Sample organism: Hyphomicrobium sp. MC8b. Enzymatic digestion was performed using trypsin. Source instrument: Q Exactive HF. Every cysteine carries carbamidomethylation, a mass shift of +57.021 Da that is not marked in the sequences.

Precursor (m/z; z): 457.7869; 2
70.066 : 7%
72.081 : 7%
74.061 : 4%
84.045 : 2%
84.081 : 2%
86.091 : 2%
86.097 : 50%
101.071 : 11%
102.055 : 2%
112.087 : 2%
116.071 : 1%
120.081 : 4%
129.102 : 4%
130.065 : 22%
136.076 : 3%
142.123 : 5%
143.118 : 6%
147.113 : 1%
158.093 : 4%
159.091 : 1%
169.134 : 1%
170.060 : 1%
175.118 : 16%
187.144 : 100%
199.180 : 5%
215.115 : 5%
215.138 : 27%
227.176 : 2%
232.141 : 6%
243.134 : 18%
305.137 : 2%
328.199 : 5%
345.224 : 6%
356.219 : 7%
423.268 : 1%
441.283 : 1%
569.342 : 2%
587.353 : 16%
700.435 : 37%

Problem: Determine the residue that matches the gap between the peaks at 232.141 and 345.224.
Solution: The distance between the peaks is 113.083, which fits the residue mass of leucine or isoleucine (L/I), 113.084.

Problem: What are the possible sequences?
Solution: TILEIIGR
ID confidence: 99%

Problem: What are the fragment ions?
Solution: 175.118 [y1], 232.141 [y2], 345.224 [y3], 587.353 [y5], 700.435 [y6], 215.138 [b2], 158.093 [y1-NH3], 215.115 [y2-NH3], 328.199 [y3-NH3], 441.283 [y4-NH3], 569.342 [y5-H2O], 74.061 [a1], 187.144 [a2], 199.180 [internal IL-CO], 227.176 [internal IL], 243.134 [internal LE], 356.219 [internal ILE], 84.045 [immonium E-H2O], 86.097 [immonium L/I], 102.055 [immonium E], 112.087 [immonium R-NH3]

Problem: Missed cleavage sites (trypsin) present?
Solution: None present.

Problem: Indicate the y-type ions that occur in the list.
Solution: y1, y2, y3, y5 and y6.

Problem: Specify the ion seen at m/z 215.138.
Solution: m/z 215.138 is due to b2, that is, the first 2 residues (TI), charge 1+.

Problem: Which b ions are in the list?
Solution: b2.